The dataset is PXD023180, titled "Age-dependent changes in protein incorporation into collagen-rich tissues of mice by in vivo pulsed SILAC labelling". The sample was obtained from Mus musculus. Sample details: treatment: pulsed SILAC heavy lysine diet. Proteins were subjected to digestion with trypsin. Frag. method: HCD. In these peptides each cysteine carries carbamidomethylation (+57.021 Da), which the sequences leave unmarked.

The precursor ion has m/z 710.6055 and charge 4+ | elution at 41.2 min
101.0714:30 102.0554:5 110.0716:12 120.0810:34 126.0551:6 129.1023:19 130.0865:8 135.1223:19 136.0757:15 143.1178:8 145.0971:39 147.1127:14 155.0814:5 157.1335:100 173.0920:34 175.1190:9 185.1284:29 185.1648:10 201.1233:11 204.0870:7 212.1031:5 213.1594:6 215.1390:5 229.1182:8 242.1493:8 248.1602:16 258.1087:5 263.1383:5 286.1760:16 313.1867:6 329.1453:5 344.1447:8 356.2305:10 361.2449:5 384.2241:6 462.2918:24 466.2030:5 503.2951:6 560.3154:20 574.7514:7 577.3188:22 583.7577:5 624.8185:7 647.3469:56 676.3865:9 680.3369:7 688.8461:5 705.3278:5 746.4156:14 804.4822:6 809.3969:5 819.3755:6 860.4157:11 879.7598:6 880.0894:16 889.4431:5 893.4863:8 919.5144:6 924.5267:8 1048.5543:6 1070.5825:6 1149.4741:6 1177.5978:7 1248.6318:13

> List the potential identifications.
ALQEAHQQTLDDLQAEEDKVN(+0.98)TLTK (confidence 0.99)

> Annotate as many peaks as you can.
147.1127 y1, 248.1602 y2, 361.2449 y3, 462.2918 y4, 577.3188 y5, 676.3865 y6, 804.4822 y7, 919.5144 y8, 1048.5543 y9, 1177.5978 y10, 1248.6318 y11, 624.8185 y11(2+), 688.8461 y12(2+), 860.4157 y15(2+), 185.1284 b2, 313.1867 b3, 129.1023 y1-H2O, 130.0865 y1-NH3, 680.3369 y12-NH3(2+), 157.1335 a2, 329.1453 internal QEA, 344.1447 internal LDD, 466.2030 internal QEAH, 101.0714 imm(Q), 102.0554 imm(E), 110.0716 imm(H)